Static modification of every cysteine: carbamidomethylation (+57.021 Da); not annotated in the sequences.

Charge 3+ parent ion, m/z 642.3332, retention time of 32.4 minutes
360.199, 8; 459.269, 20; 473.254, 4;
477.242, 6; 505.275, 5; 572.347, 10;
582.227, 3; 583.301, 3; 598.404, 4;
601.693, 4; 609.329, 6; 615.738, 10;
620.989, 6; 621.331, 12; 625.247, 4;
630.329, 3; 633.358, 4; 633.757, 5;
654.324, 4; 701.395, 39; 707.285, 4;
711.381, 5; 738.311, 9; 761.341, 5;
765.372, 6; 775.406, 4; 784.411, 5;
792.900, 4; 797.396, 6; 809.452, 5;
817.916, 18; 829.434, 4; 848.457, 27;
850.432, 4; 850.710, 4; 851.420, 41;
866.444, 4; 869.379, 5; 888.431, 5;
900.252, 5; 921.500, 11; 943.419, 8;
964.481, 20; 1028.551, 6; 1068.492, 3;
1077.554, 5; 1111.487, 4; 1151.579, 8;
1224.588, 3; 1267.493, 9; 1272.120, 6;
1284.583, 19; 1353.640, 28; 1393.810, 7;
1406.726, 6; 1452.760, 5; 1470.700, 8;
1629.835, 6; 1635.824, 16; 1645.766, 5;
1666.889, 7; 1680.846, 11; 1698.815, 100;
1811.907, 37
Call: LLDLNHEELM(ox)ELVNAR (secure)
Calculated monoisotopic mass: 1923.9724 Da | Precursor mass error: +2.8 ppm | Matched intensity: 42% | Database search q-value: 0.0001 | Observed mass: 1923.978 Da | Order not fixed by the main ion series: D3-L4, N5-E8, N14-R16
Assignments: {"y14+": 1698.82, "y6+": 701.40, "y15+": 1811.91, "b11+": 1353.64, "b8+": 964.48, "y4+": 459.27, "y5+": 572.35, "y12+": 1470.70, "y3+": 360.20, "b9+": 1077.55, "b10+": 1224.59}

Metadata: The specimen is from Phytophthora nicotianae. Flagella and cell bodies separated, membrane proteins enriched (Mem-PER kit), SDS-PAGE gel bands trypsin-digested, C18 desalted; nanoElute C18 Aurora column, timsTOF Pro, positive DDA-PASEF, PEAKS label-free quantification. Conditions of this sample: material: zoospore flagella membrane fraction; time: zoospore stage; medium: V8 liquid medium, then 2% water agar for 7 days, zoospores released in water; extract: membrane-enriched (Mem-PER), SDS-PAGE gel band in-gel tryptic digest. Digestion: trypsin. The instrument in this experiment was timsTOF Pro.